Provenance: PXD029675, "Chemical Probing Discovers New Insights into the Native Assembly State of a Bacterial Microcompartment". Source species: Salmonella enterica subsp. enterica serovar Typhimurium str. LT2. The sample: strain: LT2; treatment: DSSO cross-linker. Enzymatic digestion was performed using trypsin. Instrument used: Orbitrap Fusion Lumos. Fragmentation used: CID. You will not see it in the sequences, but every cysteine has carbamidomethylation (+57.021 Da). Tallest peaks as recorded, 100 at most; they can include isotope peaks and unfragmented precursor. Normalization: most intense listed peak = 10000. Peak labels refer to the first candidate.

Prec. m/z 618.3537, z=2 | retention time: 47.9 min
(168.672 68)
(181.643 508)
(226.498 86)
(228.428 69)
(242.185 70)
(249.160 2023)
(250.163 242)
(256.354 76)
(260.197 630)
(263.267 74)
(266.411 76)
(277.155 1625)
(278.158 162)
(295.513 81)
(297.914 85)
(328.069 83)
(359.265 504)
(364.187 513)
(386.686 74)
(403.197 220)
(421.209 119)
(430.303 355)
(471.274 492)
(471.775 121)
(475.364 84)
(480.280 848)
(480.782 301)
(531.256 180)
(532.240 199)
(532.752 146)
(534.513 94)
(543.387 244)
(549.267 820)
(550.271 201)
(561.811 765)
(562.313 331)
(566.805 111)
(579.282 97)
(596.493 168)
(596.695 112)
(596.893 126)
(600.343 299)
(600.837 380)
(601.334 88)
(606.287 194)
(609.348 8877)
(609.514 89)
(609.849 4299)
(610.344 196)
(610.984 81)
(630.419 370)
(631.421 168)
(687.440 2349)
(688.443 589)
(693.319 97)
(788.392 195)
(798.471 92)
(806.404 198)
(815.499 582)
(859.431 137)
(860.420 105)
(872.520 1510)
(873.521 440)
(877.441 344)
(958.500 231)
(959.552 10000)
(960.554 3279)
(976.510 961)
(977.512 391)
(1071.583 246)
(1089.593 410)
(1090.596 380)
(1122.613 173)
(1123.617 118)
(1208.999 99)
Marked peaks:
260.197,y_2
359.265,y_3
430.303,y_4
543.387,y_5
630.419,y_6
687.440,y_7
815.499,y_8
872.520,y_9
959.552,y_10
480.280,y_10++
1122.613,y_11
561.811,y_11++
277.155,b_2
364.187,b_3
421.209,b_4
549.267,b_5
606.287,b_6
693.319,b_7
806.404,b_8
877.441,b_9
976.510,b_10
1089.593,b_11
242.185,y_2-H2O
798.471,y_8-NH3
471.274,y_10-H2O++
403.197,b_4-H2O
531.256,b_5-H2O
532.240,b_5-NH3
788.392,b_8-H2O
859.431,b_9-H2O
860.420,b_9-NH3
958.500,b_10-H2O
1071.583,b_11-H2O
249.160,a_2
609.348,precursor-H2O++
250.163,a_2 iso1
278.158,b_2 iso1
471.775,y_10-H2O++ iso1
480.782,y_10++ iso1
550.271,b_5 iso1
562.313,y_11++ iso1
609.849,precursor-H2O++ iso1
631.421,y_6 iso1
688.443,y_7 iso1
873.521,y_9 iso1
960.554,y_10 iso1
977.512,b_10 iso1
1090.596,b_11 iso1
1123.617,y_11 iso1
Likeliest peptide: LYSGQGSLAVLK
How sure: confident, 99%
PTMs: none
Bonds covered: 11 of 11
Order taken from the database: none